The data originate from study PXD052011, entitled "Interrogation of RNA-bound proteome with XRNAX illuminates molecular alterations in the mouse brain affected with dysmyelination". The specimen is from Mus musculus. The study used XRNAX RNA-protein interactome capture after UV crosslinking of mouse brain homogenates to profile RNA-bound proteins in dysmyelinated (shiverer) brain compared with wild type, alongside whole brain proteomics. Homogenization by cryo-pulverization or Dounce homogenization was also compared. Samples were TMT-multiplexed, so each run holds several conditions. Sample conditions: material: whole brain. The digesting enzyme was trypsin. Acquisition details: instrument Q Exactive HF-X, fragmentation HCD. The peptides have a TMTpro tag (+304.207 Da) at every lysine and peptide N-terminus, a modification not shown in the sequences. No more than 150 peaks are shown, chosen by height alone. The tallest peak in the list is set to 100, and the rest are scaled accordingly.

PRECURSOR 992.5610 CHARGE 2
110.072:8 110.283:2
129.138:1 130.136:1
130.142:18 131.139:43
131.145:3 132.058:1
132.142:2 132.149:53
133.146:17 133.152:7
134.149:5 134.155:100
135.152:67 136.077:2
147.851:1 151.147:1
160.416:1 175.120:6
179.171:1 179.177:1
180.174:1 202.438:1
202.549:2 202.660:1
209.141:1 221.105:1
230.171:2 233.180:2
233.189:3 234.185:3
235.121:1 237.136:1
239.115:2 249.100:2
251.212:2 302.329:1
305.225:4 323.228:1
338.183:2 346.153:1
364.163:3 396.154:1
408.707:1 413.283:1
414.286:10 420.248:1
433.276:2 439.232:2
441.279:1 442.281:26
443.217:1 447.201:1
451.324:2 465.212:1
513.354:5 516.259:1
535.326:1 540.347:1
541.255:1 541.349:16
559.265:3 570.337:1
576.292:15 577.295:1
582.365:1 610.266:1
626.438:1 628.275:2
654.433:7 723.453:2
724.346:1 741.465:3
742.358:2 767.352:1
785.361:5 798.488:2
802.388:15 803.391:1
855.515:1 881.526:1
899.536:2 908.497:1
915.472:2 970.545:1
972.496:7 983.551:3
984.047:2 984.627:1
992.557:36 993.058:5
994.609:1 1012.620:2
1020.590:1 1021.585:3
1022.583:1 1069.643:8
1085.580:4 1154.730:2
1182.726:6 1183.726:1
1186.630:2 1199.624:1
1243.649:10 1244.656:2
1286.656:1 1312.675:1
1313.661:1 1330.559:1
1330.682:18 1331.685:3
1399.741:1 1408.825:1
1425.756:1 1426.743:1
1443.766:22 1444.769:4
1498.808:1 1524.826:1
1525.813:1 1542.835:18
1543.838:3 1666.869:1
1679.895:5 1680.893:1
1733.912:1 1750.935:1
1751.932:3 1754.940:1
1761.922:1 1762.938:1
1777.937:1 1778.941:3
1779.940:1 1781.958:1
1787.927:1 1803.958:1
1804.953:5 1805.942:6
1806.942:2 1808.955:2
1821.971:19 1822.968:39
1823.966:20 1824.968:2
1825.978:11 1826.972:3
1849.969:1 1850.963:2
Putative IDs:
1) HVLSGTLGIPEHTYR [almost certain]
Error: +10.7 ppm | Bond coverage: 13 of 14 | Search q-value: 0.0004 | Source protein: Thy-1 membrane glycoprotein (Thy1, P01831) | Protein positions: 62-76 | Organism: Mus musculus | Observed mass: 1983.107 Da
Ion assignments: 175.120: y1; 338.183: y2; 439.232: y3; 576.292: y4; 802.388: y6; 915.472: y7; 972.496: y8; 1085.580: y9; 1186.630: y10; 1243.649: y11; 1330.682: y12; 1443.766: y13; 1542.835: y14; 442.281: b1; 541.349: b2; 654.433: b3; 741.465: b4; 798.488: b5; 899.536: b6; 1012.620: b7; 1069.643: b8; 535.326: b8^2; 1182.726: b9; 1408.825: b11; 559.265: y4-NH3; 785.361: y6-NH3; 1312.675: y12-H2O; 1313.661: y12-NH3; 1425.756: y13-H2O; 1426.743: y13-NH3; 1524.826: y14-H2O; 1525.813: y14-NH3; 723.453: b4-H2O; 881.526: b6-H2O; 994.609: b7-H2O; 414.286: a1; 513.354: a2; 626.438: a3; 984.627: a7; 1154.730: a9; 983.551: p-H2O^2; 992.557: p^2; 221.105: HT-H2O internal; 239.115: HT internal; 346.153: PEH-H2O internal; 364.163: PEH internal; 465.212: PEHT internal; 628.275: PEHTY internal; 110.072: H immonium; 136.077: Y immonium; 129.138: reporter; 130.136: reporter; 130.142: reporter; 131.139: reporter; 131.145: reporter; 132.142: reporter; 132.149: reporter; 133.146: reporter; 133.152: reporter; 134.149: reporter; 134.155: reporter; 135.152: reporter; 577.295: y4+i; 803.391: y6+i; 984.047: p-H2O^2+i; 993.058: p^2+i; 1183.726: b9+i; 1244.656: y11+i; 1331.685: y12+i; 1444.769: y13+i; 1543.838: y14+i